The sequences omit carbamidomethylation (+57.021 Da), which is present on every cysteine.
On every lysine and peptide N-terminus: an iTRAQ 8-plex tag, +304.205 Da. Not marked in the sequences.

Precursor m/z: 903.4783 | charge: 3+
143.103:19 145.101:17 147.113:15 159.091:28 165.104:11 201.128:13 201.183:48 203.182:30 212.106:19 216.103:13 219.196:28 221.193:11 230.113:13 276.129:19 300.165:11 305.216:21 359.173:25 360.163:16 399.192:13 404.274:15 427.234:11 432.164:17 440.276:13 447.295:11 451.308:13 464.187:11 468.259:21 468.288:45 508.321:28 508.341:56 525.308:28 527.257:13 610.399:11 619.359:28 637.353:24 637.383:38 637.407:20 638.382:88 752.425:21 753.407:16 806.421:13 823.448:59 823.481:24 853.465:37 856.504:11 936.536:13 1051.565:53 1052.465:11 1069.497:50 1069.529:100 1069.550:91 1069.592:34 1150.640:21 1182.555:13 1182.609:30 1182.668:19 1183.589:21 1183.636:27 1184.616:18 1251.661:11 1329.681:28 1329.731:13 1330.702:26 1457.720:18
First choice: YGINTTDIFQTVDLWEGK
Assignment confidence: 99%
PTMs: only the fixed ones; Molecular formula: C110[13C]14H190N28[15N]2O37; Calculated mass: 2707.4319 Da; Bonds covered: 12 of 17; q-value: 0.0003; From protein: Transgelin (TAGLN2, A0ABI7XMM5); Protein's organism: Felis catus
Peak annotations:
  1069.550 b7
  638.382 b3
  823.448 y4
  508.341 y2
  1051.565 y6
  637.383 y3
  853.465 b5
  1182.609 b8
  1329.681 b9
  159.091 W immonium
  752.425 b4
  1150.640 y7
  936.536 y5
  440.276 a1
  806.421 y4-NH3

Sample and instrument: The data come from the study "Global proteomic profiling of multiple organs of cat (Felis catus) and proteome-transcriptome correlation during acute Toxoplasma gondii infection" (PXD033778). This sample is of Felis catus origin. Recorded for this sample: time: 7 days post-infection. Protease: trypsin. Analysis was carried out on TripleTOF 5600.